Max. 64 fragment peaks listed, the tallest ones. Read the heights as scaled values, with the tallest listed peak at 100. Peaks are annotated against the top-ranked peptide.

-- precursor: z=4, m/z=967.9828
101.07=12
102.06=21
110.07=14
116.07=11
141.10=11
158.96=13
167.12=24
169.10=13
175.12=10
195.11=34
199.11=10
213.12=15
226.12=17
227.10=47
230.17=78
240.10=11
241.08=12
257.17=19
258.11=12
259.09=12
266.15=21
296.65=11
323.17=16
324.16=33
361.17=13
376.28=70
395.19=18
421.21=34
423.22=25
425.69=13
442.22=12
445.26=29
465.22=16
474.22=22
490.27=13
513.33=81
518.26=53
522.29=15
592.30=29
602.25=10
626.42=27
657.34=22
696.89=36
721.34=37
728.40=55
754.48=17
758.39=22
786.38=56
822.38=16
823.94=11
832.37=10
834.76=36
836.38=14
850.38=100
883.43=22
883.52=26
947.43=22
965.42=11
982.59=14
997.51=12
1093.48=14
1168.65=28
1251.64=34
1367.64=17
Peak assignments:
101.07 → Imm-Q
102.06 → Imm-E
110.07 → Imm-H
141.10 → internal-PA-CO
167.12 → internal-PP-CO
169.10 → internal-PA
195.11 → internal-PP
199.11 → internal-EP-CO
226.12 → internal-PAG
227.10 → internal-EP
230.17 → cleaved tag
240.10 → internal-EQ-H2O
241.08 → internal-EE-H2O
257.17 → y2++
258.11 → internal-EQ
259.09 → internal-EE
266.15 → internal-PPA
323.17 → internal-PPAG
324.16 → internal-EPP
376.28 → y1
395.19 → internal-EPPA
421.21 → internal-EPPP
445.26 → b2
513.33 → y2
518.26 → internal-PPPPE
592.30 → b3
626.42 → y3
657.34 → b4-CH4SO
696.89 → y10-NH3++
721.34 → b4
754.48 → y4
786.38 → b5-CH4SO
822.38 → a5
832.37 → b5-H2O
834.76 → y21+++
850.38 → b5
883.43 → b6-CH4SO
883.52 → y5
947.43 → b6
982.59 → y6
1168.65 → y8
1251.64 → y21++
1367.64 → b10
ID: (tmt)-SQM(ox)EEPPPPEPPAGPSEAEEQLQGEVEQLHK(tmt)
How sure: fairly high
Modified residues: a TMT 6/10/11-plex tag on the N-terminus, oxidation on M3 and a TMT 6/10/11-plex tag on K31 | Molecular formula: C161[13C]8H264N40[15N]2O59S | Theoretical neutral mass: 3867.8879 Da | Error: +3.7 ppm | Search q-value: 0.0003 | Neutral mass: 3867.902 Da

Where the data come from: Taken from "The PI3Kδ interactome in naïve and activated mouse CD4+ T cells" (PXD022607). Species of origin: Mus musculus. Experimental condition: material: CD4+ T cell blasts; extract: streptavidin affinity purification; mixed: p110δ-AviTag vs control pull-down, unstimulated vs TCR-stimulated. The digest was prepared with trypsin. Fragment spectra were generated by HCD and measured on Q Exactive Plus.